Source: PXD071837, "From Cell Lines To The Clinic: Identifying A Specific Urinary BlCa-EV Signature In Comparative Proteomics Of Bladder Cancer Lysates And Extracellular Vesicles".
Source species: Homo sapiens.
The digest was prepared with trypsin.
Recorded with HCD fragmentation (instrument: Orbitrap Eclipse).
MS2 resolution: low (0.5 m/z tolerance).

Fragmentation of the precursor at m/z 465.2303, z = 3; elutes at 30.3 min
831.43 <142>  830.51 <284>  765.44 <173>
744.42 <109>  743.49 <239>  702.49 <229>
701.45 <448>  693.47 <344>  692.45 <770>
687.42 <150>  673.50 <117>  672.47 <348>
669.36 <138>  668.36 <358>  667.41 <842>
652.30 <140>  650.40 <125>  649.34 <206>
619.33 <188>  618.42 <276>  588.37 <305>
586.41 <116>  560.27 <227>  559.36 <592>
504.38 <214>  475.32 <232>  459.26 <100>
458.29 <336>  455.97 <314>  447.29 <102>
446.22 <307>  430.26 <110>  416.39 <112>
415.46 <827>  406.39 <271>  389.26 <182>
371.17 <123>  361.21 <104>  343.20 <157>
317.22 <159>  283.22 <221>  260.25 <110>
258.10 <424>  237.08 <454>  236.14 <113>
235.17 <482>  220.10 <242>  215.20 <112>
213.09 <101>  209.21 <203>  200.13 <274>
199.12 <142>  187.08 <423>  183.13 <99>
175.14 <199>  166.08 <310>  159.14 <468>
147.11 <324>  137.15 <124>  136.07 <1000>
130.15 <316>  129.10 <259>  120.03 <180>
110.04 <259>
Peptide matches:
1. RIWSEYDPEAK (confidence 0.80)
Peak annotations: 129.10 -> a1 or y1-H2O, 136.07 -> immonium Y, 147.11 -> y1, 159.14 -> immonium W, 200.13 -> y2-H2O, 559.36 -> y5, 560.27 -> y5 iso1, 672.47 -> b5, 673.50 -> b5 iso1